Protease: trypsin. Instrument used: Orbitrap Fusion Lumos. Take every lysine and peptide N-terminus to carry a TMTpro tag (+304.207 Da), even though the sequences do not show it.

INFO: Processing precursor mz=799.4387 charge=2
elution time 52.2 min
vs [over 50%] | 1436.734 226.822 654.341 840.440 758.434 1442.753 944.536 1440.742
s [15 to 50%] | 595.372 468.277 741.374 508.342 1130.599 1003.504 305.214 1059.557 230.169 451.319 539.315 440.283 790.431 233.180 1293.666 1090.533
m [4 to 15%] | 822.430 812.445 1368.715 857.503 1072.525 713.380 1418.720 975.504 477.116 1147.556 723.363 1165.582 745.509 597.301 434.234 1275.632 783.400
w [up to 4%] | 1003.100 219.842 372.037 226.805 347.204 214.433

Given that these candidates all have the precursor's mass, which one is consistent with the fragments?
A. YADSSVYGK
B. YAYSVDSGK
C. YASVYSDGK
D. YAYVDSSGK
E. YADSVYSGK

E (YADSVYSGK). How many b and y ions match? 12 for A, 10 for B, 9 for C, 10 for D and 16 for E.

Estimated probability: 0.99
Fragment matches: 451.319 y1 +K; 508.342 y2 +G; 595.372 y3 +S; 758.434 y4 +Y; 857.503 y5 +V; 944.536 y6 +S; 1059.557 y7 +D; 1130.599 y8 +A; 468.277 b1 +Y; 539.315 b2 +A; 654.341 b3 +D; 741.374 b4 +S; 840.440 b5 +V; 1003.504 b6 +Y; 1090.533 b7 +S; 1147.556 b8 +G; 723.363 b4-H2O; 822.430 b5-H2O; 1072.525 b7-H2O; 440.283 a1; 713.380 a4; 812.445 a5; 975.504 a6; 790.431 p-H2O++; 305.214 cleaved tag